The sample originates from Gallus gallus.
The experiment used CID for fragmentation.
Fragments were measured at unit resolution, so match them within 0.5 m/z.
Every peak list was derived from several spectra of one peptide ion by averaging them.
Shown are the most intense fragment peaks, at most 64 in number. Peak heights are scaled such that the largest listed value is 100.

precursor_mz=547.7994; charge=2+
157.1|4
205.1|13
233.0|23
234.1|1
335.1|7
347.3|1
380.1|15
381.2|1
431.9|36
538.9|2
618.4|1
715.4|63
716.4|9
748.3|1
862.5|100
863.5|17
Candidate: TMFPSAIISK
Probability: 0.99
Molecular formula: C50H83N11O14S; Monoisotopic mass: 1093.5842 Da; Share of listed intensity explained: 95%; Cleavages seen: 4 of 9; Protein's organism: Gallus gallus; Order not fixed by the main ion series: T1-M2, P4-I7, S9-K10
Assignments: {"205.1": "a2", "233.0": "b2", "234.1": "y2", "380.1": "b3", "381.2": "b3 isotope", "431.9": "y8^2", "538.9": "precursor-H2O^2", "715.4": "y7", "716.4": "y7 isotope", "748.3": "b7", "862.5": "y8", "863.5": "y8 isotope"}